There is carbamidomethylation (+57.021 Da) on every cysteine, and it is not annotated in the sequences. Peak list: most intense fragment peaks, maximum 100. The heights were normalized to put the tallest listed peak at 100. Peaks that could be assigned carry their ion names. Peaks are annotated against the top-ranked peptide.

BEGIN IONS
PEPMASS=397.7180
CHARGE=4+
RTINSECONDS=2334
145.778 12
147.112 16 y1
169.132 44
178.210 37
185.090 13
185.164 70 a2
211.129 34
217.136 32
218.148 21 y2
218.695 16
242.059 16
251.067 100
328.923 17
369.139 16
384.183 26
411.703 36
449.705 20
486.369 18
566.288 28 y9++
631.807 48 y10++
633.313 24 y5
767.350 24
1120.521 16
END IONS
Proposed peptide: LVIMNLRDHMFAK (high)
Mods: none; Formula: C71H118N20O17S2; Precursor error: +0.2 ppm; Share of listed intensity explained: 30%; Backbone bonds with an ion: 5 of 12; Protein: Iron-sulfur-binding reductase (MSMEI_0673, I7FE09); Location: 324-336; Protein's organism: Mycolicibacterium smegmatis; Precursor neutral mass: 1586.843 Da

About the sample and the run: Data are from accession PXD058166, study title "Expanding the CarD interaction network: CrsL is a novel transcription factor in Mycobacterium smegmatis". Species sampled: Mycolicibacterium smegmatis. Protease used: trypsin. MS2 spectra: HCD, acquired on Orbitrap Fusion Lumos.